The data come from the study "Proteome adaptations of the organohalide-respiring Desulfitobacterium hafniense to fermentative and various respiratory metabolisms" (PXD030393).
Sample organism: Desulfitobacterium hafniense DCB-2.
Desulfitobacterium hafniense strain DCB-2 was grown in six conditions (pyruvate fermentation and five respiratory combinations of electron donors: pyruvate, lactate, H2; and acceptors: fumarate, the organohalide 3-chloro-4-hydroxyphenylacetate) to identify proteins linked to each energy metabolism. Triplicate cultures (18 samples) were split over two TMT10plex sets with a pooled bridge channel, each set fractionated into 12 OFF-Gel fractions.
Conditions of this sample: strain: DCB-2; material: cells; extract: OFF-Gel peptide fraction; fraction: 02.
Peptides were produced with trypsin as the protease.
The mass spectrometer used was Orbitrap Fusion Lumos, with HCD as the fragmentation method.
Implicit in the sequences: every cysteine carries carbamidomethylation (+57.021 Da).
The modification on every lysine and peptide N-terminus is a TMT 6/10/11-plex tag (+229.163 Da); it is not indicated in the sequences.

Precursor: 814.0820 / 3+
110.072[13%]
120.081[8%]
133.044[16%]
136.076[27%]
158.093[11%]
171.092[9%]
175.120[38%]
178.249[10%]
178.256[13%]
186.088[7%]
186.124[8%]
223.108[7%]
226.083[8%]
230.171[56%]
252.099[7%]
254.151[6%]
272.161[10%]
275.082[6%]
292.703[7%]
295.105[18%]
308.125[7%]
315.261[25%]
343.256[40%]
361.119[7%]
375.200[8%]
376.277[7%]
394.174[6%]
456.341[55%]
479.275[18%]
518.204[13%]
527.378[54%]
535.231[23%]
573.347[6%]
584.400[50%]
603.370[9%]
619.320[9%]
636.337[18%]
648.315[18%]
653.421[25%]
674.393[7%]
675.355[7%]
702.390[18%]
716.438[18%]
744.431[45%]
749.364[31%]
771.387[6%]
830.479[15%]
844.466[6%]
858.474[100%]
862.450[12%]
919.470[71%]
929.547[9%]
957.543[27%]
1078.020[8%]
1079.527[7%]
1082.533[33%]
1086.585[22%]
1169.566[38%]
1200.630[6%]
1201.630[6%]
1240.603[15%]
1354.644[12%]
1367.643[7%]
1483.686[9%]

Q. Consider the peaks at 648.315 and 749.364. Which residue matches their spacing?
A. Measured gap 101.049 versus residue mass 101.048: a match to threonine (T).

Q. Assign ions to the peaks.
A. 175.120 = y1 | 375.200 = y3 | 535.231 = y4 | 648.315 = y5 | 749.364 = y6 | 862.450 = y7 | 919.470 = y8 | 1082.533 = y9 | 1169.566 = y10 | 1240.603 = y11 | 1354.644 = y12 | 1483.686 = y13 | 343.256 = b1 | 456.341 = b2 | 527.378 = b3 | 584.400 = b4 | 744.431 = b5 | 858.474 = b6 | 957.543 = b7 | 1086.585 = b8 | 1200.630 = b9 | 158.093 = y1-NH3 | 518.204 = y4-NH3 | 315.261 = a1 | 716.438 = a5 | 830.479 = a6 | 929.547 = a7 | 186.088 = internal NA | 254.151 = internal GLT-H2O | 272.161 = internal GLT | 275.082 = internal CN | 308.125 = internal SYG | 361.119 = internal CAE | 133.044 = Imm-C(cam) | 136.076 = Imm-Y | 230.171 = intact tag | 1201.630 = b9 isotope

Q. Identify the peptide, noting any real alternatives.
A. IIAGCNVENASYGLTICAER 99%

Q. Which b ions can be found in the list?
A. b1, b2, b3, b4, b5, b6, b7, b8 and b9.

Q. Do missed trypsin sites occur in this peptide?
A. None present.

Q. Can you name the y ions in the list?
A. y1, y3, y4, y5, y6, y7, y8, y9, y10, y11, y12 and y13.

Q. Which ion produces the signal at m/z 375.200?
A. m/z 375.200: y3, the last 3 residues (AER), charge 1+.